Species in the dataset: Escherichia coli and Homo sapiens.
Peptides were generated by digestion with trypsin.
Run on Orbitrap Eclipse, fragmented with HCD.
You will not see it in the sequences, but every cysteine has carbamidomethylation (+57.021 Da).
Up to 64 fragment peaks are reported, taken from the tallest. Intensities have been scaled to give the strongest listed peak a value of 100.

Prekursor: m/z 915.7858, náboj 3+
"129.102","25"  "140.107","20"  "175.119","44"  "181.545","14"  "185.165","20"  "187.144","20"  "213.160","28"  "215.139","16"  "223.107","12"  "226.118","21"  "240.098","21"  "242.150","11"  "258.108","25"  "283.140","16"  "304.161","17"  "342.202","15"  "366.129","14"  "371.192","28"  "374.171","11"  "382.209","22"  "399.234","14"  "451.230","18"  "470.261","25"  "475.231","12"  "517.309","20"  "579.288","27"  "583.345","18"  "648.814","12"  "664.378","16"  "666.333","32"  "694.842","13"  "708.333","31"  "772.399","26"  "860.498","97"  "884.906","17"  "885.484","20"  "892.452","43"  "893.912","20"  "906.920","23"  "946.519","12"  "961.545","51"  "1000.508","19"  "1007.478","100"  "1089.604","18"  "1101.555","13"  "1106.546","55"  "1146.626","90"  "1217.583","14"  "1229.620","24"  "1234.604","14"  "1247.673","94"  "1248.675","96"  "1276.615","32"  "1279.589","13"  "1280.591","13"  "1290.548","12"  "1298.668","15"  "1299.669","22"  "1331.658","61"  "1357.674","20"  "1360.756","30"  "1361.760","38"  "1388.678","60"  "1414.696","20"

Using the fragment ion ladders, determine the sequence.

The neutral mass is 2744.336 Da for the 3+ precursor at m/z 915.7858.

Series: y; read from: C-terminus; start: water plus a proton (19.018):
y1 175.119: +156.101 = R
y2 304.161: +129.042 = E
y3 451.230: +147.069 = F
y4 579.288: +128.058 = Q
y5 708.333: +129.045 = E
y 892.452: +184.119 = a gap (could be A + L/I, in either order)
y 1007.478: +115.026 = D
y 1106.546: +99.068 = V
y 1234.604: +128.058 = Q
y 1331.658: +97.054 = P
y 1388.678: +57.020 = G
From the last y ion to the intact peptide (MH+): 1356.66 = a gap of unknown composition

Take a proton (1.007) as the start and read the b series from the N-terminus:
b 399.234: +398.227 = a gap of unknown composition
b 772.399: +373.165 = a gap of unknown composition
b 885.484: +113.085 = L/I
b 1000.508: +115.024 = D
b 1101.555: +101.047 = T
b 1229.620: +128.065 = Q
b 1357.674: +128.054 = Q
b 1414.696: +57.022 = G

That gives [398.227][373.165]LDTQQGPQVD[184.119]EQFER; these steps do not settle the rest. Read L as L or I.

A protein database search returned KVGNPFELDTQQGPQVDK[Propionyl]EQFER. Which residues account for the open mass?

398.227 Da is KVGN, whose residues add up to 398.228.
373.165 Da is PFE, whose residues add up to 373.164.
184.119 Da is K[Propionyl], whose residues add up to 184.121.
The whole peptide comes to 2744.341 Da, against 2744.336 measured.

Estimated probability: 90%
Peak identities: y1 175.119; y2 304.161; y3 451.230; y3(2+) 226.118; y4 579.288; y5 708.333; y6 892.452; y7 1007.478; y8 1106.546; y9 1234.604; y10 1331.658; y10(2+) 666.333; y11 1388.678; y11(2+) 694.842; b4 399.234; b7 772.399; b8 885.484; b9 1000.508; b10 1101.555; b11 1229.620; b12 1357.674; b13 1414.696; y9-17 1217.583; b4-17 382.209; QGP internal 283.140; PFE internal 374.171